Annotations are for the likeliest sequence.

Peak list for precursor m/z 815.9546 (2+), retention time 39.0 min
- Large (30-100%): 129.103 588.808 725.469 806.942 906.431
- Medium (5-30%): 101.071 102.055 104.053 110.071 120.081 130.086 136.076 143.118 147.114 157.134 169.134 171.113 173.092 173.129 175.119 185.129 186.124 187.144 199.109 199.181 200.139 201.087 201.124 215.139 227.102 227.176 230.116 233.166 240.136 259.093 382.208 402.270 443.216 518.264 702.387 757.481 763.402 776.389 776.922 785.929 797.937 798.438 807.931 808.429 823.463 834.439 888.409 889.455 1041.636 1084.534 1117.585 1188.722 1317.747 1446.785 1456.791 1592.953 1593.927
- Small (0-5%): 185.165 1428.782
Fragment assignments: 147.114 -> y1 +K; 402.270 -> y4 +GVV; 757.481 -> y7 +EII; 1041.636 -> y10 +GNI; 1317.747 -> y12 +EF; 1446.785 -> y13 +E; 185.129 -> b2 +AI; 443.216 -> b4 +EE; 129.103 -> y1-H2O; 130.086 -> y1-NH3; 1428.782 -> y13-H2O; 157.134 -> a2; 102.055 -> immonium E; 120.081 -> immonium F
Assignment: AIEEFGNIEIIGVVK
Probability correct: 90%
Lower-ranked matches: none close
Modified residues: none
Chemical formula: C75H123N17O23
Calculated mass: 1629.8978 Da
Precursor mass error: -1.9 ppm
Share of listed intensity explained: 24%
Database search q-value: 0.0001
Protein match: ATP-dependent dethiobiotin synthetase BioD (bioD, Q6LWY1)
Taxon: Methanococcus maripaludis

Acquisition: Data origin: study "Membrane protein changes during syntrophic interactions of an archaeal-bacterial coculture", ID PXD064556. The study covers Nitratidesulfovibrio vulgaris str. Hildenborough and Methanococcus maripaludis S2. Sample details: treatment: monoculture; material: whole cells; medium: CCMA medium, anaerobic, 37 °C; time: stationary phase. Peptides were produced with trypsin as the protease. The instrument in this experiment was Orbitrap Exploris 480; ions were fragmented by HCD.